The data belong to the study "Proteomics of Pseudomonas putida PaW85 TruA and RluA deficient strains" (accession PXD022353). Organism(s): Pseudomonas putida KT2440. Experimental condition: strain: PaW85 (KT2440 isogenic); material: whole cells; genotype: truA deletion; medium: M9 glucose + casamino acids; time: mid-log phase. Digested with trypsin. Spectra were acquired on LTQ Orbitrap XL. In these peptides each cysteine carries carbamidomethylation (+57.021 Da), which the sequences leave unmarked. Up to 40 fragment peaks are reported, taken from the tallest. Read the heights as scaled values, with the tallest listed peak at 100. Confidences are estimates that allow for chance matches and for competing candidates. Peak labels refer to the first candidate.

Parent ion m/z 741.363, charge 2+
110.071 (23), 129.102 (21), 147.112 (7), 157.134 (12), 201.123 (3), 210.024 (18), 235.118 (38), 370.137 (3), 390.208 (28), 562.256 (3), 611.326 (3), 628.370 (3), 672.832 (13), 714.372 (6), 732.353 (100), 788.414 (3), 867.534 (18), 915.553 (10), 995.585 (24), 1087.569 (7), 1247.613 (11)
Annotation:
y4	390.208
y6 +GN[+0.9840]	562.256
y11	1087.569
y13^2 +PC	672.832
b2 +HP	235.118
prec-H2O^2	732.353
immonium H	110.071
Best hit: HPCDALLLGN[+0.9840]GASR, high, 90%
Formula: C61H100N20O21S; Calculated monoisotopic mass: 1480.7093 Da; Explained intensity: 60%; Bond coverage: 5 of 13; Protein's organism: Pseudomonas putida; Neutral mass: 1480.711 Da; Order not shown by the fragments: D4-L8, G9-N10, G11-R14